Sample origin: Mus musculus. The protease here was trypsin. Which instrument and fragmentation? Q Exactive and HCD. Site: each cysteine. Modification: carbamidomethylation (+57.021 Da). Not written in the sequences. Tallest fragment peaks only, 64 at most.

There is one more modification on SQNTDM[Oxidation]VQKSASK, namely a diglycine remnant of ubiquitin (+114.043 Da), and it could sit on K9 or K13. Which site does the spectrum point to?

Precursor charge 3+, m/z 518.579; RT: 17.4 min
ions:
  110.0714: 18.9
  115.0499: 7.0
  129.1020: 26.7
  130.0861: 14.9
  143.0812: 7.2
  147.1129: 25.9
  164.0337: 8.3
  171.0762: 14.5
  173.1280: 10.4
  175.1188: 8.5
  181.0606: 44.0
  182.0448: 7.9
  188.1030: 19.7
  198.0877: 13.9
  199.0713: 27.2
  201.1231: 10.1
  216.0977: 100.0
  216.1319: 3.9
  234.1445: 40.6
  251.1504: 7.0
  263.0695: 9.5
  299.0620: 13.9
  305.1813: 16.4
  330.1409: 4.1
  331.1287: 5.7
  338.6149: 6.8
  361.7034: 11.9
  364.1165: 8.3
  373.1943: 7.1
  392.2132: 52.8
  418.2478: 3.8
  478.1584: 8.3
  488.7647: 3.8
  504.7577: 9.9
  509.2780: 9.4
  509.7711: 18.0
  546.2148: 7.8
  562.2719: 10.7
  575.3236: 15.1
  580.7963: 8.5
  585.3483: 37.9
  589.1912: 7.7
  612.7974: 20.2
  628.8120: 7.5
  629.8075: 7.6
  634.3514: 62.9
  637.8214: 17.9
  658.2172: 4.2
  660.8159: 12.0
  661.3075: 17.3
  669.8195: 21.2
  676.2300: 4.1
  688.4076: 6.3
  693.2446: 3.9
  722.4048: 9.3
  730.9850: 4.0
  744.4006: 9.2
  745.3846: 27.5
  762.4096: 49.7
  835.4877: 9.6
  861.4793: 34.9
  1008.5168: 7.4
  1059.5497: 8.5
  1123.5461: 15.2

It is K9, and not K13, that fits y1 at 147.1129, y2 at 234.1445 and y4 at 392.2132. Modified at K9: SQNTDM[Oxidation]VQK[GG]SASK.

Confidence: high, 99%
Interpreted peaks: 129.1020: y1-18 | 130.0861: y1-17 | 147.1129: y1 | 188.1030: a2 | 198.0877: b2-18 | 199.0713: b2-17 | 216.0977: b2 | 216.1319: y2-18 | 234.1445: y2 | 263.0695: DM[Oxidation] internal | 305.1813: y3 | 330.1409: b3 | 364.1165: TDM[Oxidation] internal | 373.1943: y6-17(2+) | 392.2132: y4 | 478.1584: NTDM[Oxidation] internal | 504.7577: y8(2+) | 546.2148: b5 | 562.2719: y9(2+) | 580.7963: y10-64(2+) | 612.7974: y10(2+) | 634.3514: y5 | 637.8214: y11-64(2+) | 660.8159: y11-18(2+) | 661.3075: y11-17(2+) | 669.8195: y11(2+) | 676.2300: b6-17 | 693.2446: b6 | 744.4006: y6-18 | 745.3846: y6-17 | 762.4096: y6 | 861.4793: y7 | 1008.5168: y8 | 1123.5461: y9